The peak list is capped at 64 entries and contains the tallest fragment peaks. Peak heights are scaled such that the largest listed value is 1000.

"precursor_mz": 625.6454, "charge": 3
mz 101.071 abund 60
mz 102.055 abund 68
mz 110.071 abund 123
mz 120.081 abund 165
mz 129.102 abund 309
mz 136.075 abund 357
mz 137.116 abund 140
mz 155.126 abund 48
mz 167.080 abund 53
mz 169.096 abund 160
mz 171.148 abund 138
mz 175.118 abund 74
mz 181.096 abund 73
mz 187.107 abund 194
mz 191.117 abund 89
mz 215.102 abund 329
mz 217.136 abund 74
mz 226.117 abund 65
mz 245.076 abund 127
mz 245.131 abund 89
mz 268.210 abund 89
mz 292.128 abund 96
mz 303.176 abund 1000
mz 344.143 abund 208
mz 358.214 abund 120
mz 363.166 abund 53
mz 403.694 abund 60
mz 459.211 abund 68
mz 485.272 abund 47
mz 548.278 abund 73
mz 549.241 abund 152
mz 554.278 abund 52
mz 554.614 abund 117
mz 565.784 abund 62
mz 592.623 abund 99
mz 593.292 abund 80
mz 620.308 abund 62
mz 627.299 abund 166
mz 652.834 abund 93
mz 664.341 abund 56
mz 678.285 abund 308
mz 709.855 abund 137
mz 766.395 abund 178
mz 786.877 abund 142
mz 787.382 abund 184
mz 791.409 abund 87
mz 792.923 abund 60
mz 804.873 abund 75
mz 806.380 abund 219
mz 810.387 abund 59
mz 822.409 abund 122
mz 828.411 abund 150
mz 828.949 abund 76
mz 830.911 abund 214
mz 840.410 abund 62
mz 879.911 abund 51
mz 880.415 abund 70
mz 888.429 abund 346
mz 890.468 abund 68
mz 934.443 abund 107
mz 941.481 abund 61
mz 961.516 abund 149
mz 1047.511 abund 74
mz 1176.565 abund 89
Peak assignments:
101.071	imm Q
102.055	imm E
175.118	y1
187.107	a2
215.102	b2
245.076	int. DE
303.176	y2
344.143	b3
403.694	y6 2+
459.211	y7-NH3 2+
485.272	int. ELNK
549.241	y4
554.278	y13 3+
592.623	y14 3+
652.834	y10 2+
678.285	y5
709.855	y11 2+
766.395	y12 2+
786.877	b13 2+
787.382	b13 2+ M+1
806.380	y6
822.409	y13-NH3 2+
828.411	b7
830.911	y13 2+
879.911	y14-NH3 2+
880.415	y14-NH3 2+ M+1
888.429	y14 2+
934.443	y7
941.481	b8
1047.511	y8
1176.565	y9
Leading candidate: VDELNKEIQKEMDQR, secure
PTMs: none
Calculated mass: 1873.9204 Da
Explained intensity: 59%
Bond coverage: 13 of 14
Measured neutral mass: 1873.914 Da

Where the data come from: Material from Homo sapiens was analysed. Sample conditions: extract: whole proteome; method: triplex SILAC (light/medium/heavy), basic reversed-phase fractionation, Q Exactive; silac mix: light lenalidomide 1 uM, medium lenalidomide 10 uM, heavy DMSO; fraction: 15. The protease here was trypsin. Spectra were acquired by HCD fragmentation.